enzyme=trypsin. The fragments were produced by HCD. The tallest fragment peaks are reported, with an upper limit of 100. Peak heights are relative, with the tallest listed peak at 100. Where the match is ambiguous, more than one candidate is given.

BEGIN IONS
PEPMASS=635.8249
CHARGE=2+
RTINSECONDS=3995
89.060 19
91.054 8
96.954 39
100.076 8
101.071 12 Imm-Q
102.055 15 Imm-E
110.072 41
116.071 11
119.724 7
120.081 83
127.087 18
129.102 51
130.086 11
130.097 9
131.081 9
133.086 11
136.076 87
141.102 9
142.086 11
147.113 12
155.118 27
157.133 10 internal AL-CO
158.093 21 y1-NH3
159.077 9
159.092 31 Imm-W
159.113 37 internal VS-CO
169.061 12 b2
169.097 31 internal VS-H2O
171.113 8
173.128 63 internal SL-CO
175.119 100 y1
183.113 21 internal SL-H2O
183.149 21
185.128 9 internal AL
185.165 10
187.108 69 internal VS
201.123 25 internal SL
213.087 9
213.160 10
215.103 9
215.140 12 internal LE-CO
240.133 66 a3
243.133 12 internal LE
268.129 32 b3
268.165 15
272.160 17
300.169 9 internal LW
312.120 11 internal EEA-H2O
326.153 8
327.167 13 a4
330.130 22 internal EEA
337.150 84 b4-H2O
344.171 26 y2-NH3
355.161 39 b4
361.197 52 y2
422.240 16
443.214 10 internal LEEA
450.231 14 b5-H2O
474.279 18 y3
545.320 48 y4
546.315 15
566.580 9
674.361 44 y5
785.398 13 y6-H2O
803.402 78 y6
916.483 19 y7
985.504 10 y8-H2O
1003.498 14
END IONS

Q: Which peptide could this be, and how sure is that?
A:
1. [-17.0265]-QGVSLEEALWR | 0.99